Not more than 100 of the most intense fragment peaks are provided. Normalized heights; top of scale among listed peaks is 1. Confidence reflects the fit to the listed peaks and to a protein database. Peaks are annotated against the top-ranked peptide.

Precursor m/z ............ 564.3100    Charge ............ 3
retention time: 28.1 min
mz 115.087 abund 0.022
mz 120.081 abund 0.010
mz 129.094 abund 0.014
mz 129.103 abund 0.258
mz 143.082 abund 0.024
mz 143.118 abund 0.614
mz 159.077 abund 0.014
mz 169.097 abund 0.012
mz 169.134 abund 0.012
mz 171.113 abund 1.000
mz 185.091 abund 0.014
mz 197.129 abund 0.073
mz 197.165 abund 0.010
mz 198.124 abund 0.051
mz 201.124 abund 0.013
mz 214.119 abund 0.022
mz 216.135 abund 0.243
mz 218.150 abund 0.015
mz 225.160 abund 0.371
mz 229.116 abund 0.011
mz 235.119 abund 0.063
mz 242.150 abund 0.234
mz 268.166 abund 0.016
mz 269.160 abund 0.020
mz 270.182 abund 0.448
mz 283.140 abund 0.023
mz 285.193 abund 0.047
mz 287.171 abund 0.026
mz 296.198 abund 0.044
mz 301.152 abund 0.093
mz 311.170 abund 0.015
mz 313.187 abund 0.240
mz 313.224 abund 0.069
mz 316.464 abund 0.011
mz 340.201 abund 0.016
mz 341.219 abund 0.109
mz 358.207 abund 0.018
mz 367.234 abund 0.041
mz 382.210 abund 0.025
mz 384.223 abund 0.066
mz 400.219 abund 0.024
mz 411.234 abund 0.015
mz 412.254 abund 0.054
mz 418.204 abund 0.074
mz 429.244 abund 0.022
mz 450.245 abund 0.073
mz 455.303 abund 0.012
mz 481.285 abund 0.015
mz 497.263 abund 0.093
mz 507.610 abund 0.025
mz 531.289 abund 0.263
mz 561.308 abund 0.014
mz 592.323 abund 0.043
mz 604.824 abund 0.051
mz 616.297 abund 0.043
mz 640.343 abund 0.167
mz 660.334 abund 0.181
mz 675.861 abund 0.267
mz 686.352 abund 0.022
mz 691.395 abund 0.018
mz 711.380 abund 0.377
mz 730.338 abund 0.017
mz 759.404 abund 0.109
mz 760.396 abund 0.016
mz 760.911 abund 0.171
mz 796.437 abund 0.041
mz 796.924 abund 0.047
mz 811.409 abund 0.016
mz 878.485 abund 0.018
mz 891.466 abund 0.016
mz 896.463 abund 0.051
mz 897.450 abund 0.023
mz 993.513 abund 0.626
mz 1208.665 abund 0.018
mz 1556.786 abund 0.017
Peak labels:
115.087  internal-AA-CO
143.082  internal-AA
143.118  a2
159.077  internal-AS
171.113  b2
198.124  internal-SK-H2O
214.119  internal-AAA
216.135  internal-SK
235.119  internal-PH
242.150  internal-AVA
269.160  internal-ASK-H2O
270.182  b3
287.171  internal-ASK
301.152  internal-AAAS
313.187  internal-SKP
313.224  a4
341.219  b4
358.207  internal-AASK
384.223  internal-ASKP
412.254  b5
418.204  y3
450.245  internal-SKPH
497.263  y8++
507.610  y14+++
531.289  y4
561.308  y9++
604.824  y10++
640.343  y11++
660.334  y5
675.861  y12++
711.380  y13++
759.404  y6
760.911  y14++
796.437  y15++
896.463  y7
993.513  y8
Best candidate: VAVAAASKPHVEIRQD
Probability correct: 90%
Theoretical neutral mass: 1689.9162 Da; Precursor mass error: -4.8 ppm; Intensity explained: 81%; Backbone bonds with an ion: 13 of 15; Protein match: Cellular retinoic acid-binding protein 1 (CRABP1, P29762); Location: 32-47; Organism: Homo sapiens; Residues the ladder does not order: R14-D16

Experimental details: The material is from Homo sapiens. Ions fragmented via HCD.